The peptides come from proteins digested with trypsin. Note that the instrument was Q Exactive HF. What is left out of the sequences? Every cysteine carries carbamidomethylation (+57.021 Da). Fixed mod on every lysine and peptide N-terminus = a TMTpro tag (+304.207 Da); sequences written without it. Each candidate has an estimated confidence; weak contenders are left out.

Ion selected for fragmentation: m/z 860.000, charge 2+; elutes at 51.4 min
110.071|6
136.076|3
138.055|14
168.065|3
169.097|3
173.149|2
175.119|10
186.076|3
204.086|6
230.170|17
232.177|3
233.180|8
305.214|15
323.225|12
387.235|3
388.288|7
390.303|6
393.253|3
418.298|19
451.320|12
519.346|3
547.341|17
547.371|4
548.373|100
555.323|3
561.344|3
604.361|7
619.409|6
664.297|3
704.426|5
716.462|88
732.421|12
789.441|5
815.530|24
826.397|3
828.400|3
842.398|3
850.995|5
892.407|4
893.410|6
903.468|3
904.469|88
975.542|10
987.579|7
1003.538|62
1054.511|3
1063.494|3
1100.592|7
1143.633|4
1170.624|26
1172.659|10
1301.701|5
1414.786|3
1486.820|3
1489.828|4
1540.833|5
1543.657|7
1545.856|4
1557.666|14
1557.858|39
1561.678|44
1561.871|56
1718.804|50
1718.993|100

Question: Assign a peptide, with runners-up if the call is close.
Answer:
1. LEGQGDVPAPK 0.99

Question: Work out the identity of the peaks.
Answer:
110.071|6 [none]
136.076|3 [none]
138.055|14 [none]
168.065|3 [none]
169.097|3 [internal-PA]
173.149|2 [none]
175.119|10 [none]
186.076|3 [none]
204.086|6 [none]
230.170|17 [none]
232.177|3 [none]
233.180|8 [none]
305.214|15 [intact tag]
323.225|12 [none]
387.235|3 [none]
388.288|7 [none]
390.303|6 [a1]
393.253|3 [none]
418.298|19 [b1]
451.320|12 [y1]
519.346|3 [a2]
547.341|17 [b2]
547.371|4 [none]
548.373|100 [y2]
555.323|3 [none]
561.344|3 [none]
604.361|7 [b3]
619.409|6 [y3]
664.297|3 [none]
704.426|5 [a4]
716.462|88 [y4]
732.421|12 [b4]
789.441|5 [b5]
815.530|24 [y5]
826.397|3 [none]
828.400|3 [none]
842.398|3 [none]
850.995|5 [parent-H2O²⁺]
892.407|4 [none]
893.410|6 [none]
903.468|3 [none]
904.469|88 [b6]
975.542|10 [a7]
987.579|7 [y7]
1003.538|62 [b7]
1054.511|3 [none]
1063.494|3 [none]
1100.592|7 [b8]
1143.633|4 [none]
1170.624|26 [none]
1172.659|10 [y9]
1301.701|5 [y10]
1414.786|3 [none]
1486.820|3 [none]
1489.828|4 [none]
1540.833|5 [none]
1543.657|7 [none]
1545.856|4 [none]
1557.666|14 [none]
1557.858|39 [none]
1561.678|44 [none]
1561.871|56 [none]
1718.804|50 [none]
1718.993|100 [parent]